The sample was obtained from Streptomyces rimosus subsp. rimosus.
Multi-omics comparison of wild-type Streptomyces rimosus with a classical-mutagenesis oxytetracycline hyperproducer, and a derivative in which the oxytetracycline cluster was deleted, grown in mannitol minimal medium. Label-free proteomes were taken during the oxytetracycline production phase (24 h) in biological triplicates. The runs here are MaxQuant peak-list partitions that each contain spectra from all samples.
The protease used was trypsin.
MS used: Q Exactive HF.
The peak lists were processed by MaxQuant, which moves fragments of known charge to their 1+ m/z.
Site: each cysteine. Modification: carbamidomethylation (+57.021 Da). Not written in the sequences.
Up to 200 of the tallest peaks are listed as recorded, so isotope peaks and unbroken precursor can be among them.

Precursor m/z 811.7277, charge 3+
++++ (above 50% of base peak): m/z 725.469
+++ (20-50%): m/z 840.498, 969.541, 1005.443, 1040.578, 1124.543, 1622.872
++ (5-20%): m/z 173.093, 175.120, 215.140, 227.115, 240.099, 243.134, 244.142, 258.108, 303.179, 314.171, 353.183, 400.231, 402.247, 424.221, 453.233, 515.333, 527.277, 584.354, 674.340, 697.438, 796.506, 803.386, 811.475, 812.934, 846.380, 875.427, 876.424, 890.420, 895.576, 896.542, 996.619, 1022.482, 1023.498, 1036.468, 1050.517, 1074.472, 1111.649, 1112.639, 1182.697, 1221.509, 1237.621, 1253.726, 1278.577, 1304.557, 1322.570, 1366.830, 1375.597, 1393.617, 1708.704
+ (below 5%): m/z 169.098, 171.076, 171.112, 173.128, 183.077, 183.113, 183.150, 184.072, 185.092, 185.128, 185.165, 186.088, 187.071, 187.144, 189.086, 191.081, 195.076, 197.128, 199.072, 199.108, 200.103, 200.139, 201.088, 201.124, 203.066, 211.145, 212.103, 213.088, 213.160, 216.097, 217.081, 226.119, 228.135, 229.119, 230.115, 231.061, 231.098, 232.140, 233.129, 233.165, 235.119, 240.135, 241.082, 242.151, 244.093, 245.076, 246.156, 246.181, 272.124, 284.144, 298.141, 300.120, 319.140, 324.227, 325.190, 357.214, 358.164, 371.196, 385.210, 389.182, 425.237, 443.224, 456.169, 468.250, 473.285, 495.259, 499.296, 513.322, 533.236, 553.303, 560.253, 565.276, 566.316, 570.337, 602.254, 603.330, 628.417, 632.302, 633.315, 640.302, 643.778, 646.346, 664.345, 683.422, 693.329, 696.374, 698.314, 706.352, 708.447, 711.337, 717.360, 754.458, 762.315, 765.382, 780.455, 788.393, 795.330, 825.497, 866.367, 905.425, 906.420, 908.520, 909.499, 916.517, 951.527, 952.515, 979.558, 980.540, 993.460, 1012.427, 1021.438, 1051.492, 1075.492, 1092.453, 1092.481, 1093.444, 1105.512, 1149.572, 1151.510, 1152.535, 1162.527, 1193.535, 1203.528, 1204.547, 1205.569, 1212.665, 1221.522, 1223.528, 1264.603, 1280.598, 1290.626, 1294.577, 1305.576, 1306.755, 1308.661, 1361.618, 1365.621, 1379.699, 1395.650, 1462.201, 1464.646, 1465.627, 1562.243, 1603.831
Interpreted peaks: y1 (175.120) | y2 (303.179) | y3 (402.247) | y4 (515.333) | y5 (628.417) | y6 (725.469) | y7 (840.498) | y8 (969.541) | y9 (1040.578) | y11 (1212.665) | b2 (244.142) | b4 (527.277) | b5 (674.340) | b6 (803.386) | b7 (890.420) | b8 (1005.443) | b9 (1092.481) | b10 (1221.522) | b11 (1322.570) | b12 (1393.617) | b13 (1464.646) | b15 (1708.704) | y6-NH3 (708.447) | y8-H2O (951.527) | y8-NH3 (952.515) | b2-NH3 (227.115) | b9-H2O (1074.472) | b10-H2O^2+ (602.254) | b11-H2O (1304.557) | b12-H2O (1375.597) | a5 (646.346) | a11 (1294.577) | a12 (1365.621) | internal-TA (173.093) | internal-AE-H2O (183.077) | internal-PL-CO (183.150) | internal-DP-CO (185.092) | internal-LV-CO (185.165) | internal-ES-CO (189.086) | internal-ES-H2O (199.072) | internal-VQ-CO (200.139) | internal-AE (201.088) | internal-SD (203.066) | internal-PL (211.145) | internal-DP (213.088) | internal-LV (213.160) | internal-ES (217.081) | internal-VQ (228.135) | internal-ET (231.098) | internal-ED (245.076) | internal-AAE (272.124) | internal-PLL (324.227) | internal-PWFE (560.253) | internal-PWFESD (762.315)
Peptide: SRPWFESDSETAAEDPLLVQR
Match probability: 99%
Modifications: none
Theoretical neutral mass: 2432.1608 Da
Mass error: +0.2 ppm
Explained intensity: 42%
Cleavages seen: 18 of 20
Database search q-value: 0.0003
Protein match: Dibenzothiophene monooxygenase (soxC3, A0ABY3ZHL3)
Location: 286-306
Protein's organism: Streptomyces rimosus
Stretches of unproven order: S1-R2, P3-W4